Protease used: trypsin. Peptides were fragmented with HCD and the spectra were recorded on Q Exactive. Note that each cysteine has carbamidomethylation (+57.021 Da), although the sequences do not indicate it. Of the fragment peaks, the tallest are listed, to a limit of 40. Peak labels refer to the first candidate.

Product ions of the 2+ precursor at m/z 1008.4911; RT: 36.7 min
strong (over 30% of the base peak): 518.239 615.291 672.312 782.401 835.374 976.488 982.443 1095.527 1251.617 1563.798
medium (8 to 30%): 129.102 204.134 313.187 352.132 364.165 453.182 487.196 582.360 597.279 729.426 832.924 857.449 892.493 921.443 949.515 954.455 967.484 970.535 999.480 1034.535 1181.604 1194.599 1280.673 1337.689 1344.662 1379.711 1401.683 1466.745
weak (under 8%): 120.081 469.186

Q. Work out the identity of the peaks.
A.
y2 204.134
y3 364.165
y5 518.239
y6 615.291
y7 672.312
y8 835.374
y9 982.443
y10 1095.527
y11 1194.599
y12 1251.617
y13 1379.711
y14 1466.745
y15 1563.798
y15^2+ 782.401
y16^2+ 832.924
b3 352.132
b4 453.182
b9 921.443
b10 1034.535
b11 1181.604
b12 1344.662
b13 1401.683
y1-H2O 129.102
b9-CH4SO 857.449
b10-CH4SO 970.535
b12-CH4SO 1280.673
b13-CH4SO 1337.689
precursor-CH4SO^2+ 976.488
precursor-H2O^2+ 999.480
internal PSK 313.187
internal PPGCG 469.186
internal PSKGVL 582.360
immonium F 120.081

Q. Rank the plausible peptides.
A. FGM(ox)TPSKGVLFYGPPGCGK
Reliability: 99%

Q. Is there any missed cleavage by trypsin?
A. After K7; 1 in total.